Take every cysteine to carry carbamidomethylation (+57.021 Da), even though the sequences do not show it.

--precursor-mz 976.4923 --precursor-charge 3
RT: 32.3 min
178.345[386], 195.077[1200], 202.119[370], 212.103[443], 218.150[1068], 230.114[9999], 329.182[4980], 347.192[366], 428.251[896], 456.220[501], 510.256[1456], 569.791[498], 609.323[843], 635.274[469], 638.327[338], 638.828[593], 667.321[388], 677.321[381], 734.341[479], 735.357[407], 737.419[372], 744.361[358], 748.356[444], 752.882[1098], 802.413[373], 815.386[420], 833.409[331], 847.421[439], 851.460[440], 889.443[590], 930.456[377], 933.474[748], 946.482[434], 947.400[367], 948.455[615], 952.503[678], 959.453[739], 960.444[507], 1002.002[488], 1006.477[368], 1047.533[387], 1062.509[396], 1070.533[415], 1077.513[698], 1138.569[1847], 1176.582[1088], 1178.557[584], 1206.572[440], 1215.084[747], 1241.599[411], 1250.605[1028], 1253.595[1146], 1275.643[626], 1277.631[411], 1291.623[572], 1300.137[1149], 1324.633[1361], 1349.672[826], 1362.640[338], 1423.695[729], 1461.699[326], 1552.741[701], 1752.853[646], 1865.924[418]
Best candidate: TQVVAGTMHHLTVEVADGETNKVYEAK, secure
Modifications: none; Calculated monoisotopic mass: 2926.4495 Da; Backbone bonds with an ion: 21 of 26
Peak annotations: 218.150 is y2 | 347.192 is y3 | 510.256 is y4 | 609.323 is y5 | 737.419 is y6 | 851.460 is y7 | 952.503 is y8 | 1138.569 is y10 | 569.791 is y10 2+ | 1253.595 is y11 | 1324.633 is y12 | 1423.695 is y13 | 1552.741 is y14 | 1752.853 is y16 | 1865.924 is y17 | 933.474 is y17 2+ | 1002.002 is y18 2+ | 1070.533 is y19 2+ | 1215.084 is y22 2+ | 1250.605 is y23 2+ | 1300.137 is y24 2+ | 1349.672 is y25 2+ | 230.114 is b2 | 329.182 is b3 | 428.251 is b4 | 1062.509 is b10 | 638.828 is b12 2+ | 752.882 is b14 2+ | 802.413 is b15 2+ | 1206.572 is y22-NH3 2+ | 1241.599 is y23-H2O 2+ | 1291.623 is y24-NH3 2+ | 212.103 is b2-H2O | 744.361 is b14-NH3 2+ | 202.119 is a2

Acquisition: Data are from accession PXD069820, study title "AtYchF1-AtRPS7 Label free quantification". The sample was sourced from Arabidopsis thaliana. Sample conditions: material: whole seedlings; time: 11 days old. The peptides come from proteins digested with trypsin. The instrument in this experiment was Orbitrap Fusion Lumos; ions were fragmented by HCD.